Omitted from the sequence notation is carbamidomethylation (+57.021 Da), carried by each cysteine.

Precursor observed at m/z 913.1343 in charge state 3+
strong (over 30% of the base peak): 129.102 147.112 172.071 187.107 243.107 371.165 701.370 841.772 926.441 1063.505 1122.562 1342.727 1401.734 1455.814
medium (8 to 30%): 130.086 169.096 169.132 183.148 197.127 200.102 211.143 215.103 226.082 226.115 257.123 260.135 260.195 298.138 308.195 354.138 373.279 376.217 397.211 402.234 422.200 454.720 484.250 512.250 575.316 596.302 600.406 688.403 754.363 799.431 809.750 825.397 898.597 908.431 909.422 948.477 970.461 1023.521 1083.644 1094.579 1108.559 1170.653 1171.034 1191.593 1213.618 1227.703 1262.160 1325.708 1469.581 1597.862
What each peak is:
y1 +K: 147.112
y3 +TQ: 376.217
y5 +AQ: 575.316
y6 +I: 688.403
y8 +ME: 948.477
y9 +D: 1063.505
y10 +K: 1191.593
y10^2: 596.302
y12 +PI: 1401.734
y12^2: 701.370
y14 +PV: 1597.862
y14^2: 799.431
y20^2: 1108.559
y22^2 +PL: 1213.618
y23^2 +P: 1262.160
y23^3: 841.772
b2 +DV: 215.103
y1-18: 129.102
y1-17: 130.086
a2: 187.107
int PPL: 308.195
Best hit: DVPPLSETEATPVPIKDMEIAQTQK
P(correct): 0.99
Alternatives: nothing close
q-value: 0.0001
Protein: Microtubule-associated protein 4 (MAP4, P27816)
Residues: 575-599
Organism: Homo sapiens

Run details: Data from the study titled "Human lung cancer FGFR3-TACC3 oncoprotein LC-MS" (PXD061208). The sample was taken from Homo sapiens. Conditions of this sample: strain: A549; material: cell lysate immunoprecipitate; genotype: FGFR3 overexpression; extract: anti-FLAG immunoprecipitation. Enzyme used for proteolysis: trypsin. The fragmentation method was HCD, and the measurements were made on Orbitrap Exploris 480.